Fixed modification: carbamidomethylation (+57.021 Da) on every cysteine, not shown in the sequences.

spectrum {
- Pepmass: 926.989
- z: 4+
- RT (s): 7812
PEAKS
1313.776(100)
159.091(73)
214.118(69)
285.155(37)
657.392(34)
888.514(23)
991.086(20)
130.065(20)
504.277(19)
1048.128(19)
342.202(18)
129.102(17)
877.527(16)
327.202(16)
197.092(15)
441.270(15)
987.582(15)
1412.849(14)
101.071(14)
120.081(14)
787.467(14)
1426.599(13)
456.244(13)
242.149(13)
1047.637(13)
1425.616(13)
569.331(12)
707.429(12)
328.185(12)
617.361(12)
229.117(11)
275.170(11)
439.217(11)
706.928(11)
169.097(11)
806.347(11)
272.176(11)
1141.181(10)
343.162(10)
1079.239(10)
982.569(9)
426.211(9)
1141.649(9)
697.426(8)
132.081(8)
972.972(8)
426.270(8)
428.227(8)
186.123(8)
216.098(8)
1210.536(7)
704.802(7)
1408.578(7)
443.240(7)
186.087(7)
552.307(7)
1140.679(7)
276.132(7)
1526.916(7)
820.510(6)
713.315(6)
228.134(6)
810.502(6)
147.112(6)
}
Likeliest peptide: VNAWTSGHNDQSQWLQVDLLVPTKVTGIITQGAK
Match probability: 90%
Modifications: none
Chemical formula: C165H262N46O51
Calculated monoisotopic mass: 3703.9322 Da
Matched intensity: 79%
Bond coverage: 16 of 33
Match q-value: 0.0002
Protein's organism: Mus musculus
Neutral mass: 3703.927 Da
What each peak is: 147.112: y1, 275.170: y3, 504.277: y5, 617.361: y6, 787.467: y8, 888.514: y9, 987.582: y10, 1313.776: y13, 657.392: y13^2, 1412.849: y14, 706.928: y14^2, 877.527: y17^2, 991.086: y19^2, 1047.637: y20^2, 1140.679: y21^2, 214.118: b2, 285.155: b3, 1210.536: b11, 1425.616: b13, 713.315: b13^2, 806.347: b14^2, 129.102: y1-H2O, 982.569: y19-NH3^2, 197.092: b2-NH3, 1408.578: b13-NH3, 704.802: b13-NH3^2, 186.123: a2, 186.087: internal-NA, 216.098: internal-QS, 228.134: internal-QV, 229.117: internal-DL, 242.149: internal-LQ, 327.202: internal-PTK, 328.185: internal-VDL, 342.202: internal-DLL, 343.162: internal-QVD, 426.270: internal-VPTK, 428.227: internal-QWL, 441.270: internal-VDLL, 456.244: internal-LQVD, 101.071: imm(Q), 159.091: imm(W), 707.429: y14^2 isotope, 1141.181: y21^2 isotope

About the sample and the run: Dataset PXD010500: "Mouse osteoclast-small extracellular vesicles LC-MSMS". Sampled organism(s): Mus musculus. Digestion protease: trypsin. Instrument = Q Exactive.